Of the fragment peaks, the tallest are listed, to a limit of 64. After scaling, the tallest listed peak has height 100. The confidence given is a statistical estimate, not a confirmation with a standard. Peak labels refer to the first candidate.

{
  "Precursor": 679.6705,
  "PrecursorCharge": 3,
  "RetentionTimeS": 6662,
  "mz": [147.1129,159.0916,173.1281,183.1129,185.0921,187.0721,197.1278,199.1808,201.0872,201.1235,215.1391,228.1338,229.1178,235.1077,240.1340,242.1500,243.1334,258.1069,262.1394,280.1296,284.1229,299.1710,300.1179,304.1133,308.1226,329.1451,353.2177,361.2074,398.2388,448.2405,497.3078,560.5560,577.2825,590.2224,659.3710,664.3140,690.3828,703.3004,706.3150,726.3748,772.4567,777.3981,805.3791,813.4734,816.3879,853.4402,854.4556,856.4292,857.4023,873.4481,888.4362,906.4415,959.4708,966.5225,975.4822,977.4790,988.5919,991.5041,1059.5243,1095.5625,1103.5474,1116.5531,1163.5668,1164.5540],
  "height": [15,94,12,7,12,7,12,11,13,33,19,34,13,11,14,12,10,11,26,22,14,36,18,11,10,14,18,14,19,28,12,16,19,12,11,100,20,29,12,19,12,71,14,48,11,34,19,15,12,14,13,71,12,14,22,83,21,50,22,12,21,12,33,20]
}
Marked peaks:
147.1129: y1
159.0916: imm W
173.1281: IS-CO internal
183.1129: IS-H2O internal
201.0872: AE internal
201.1235: IS internal
215.1391: EI-CO internal
228.1338: b2
243.1334: EI internal
262.1394: y2
299.1710: b3
304.1133: SES internal
329.1451: VND internal
361.2074: y3
398.2388: b4
448.2405: y4
497.3078: b5
577.2825: y5
664.3140: y6
726.3748: b7
777.3981: y7
873.4481: b8
888.4362: y8-H2O
906.4415: y8
959.4708: y9-H2O
977.4790: y9
1059.5243: b9
1163.5668: y10
Putative peptide: LNAVVNDFWAEISESVDK as its M+1 isotope (highly likely, 90%)
PTMs: none
Theoretical neutral mass: 2034.9898 Da
Share of listed intensity explained: 58%
Bond coverage: 15 of 17
Source protein: 26S proteasome non-ATPase regulatory subunit 1 (PSMD1, Q99460)
Species: Homo sapiens

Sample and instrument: Sample from Homo sapiens. Conditions of this sample: strain: NB4; material: cells; medium: RPMI-1640; method: label-free nanoLC-MS/MS, Q Exactive, Top10 HCD. The proteins were cleaved with trypsin. Tandem mass spectra were obtained by HCD.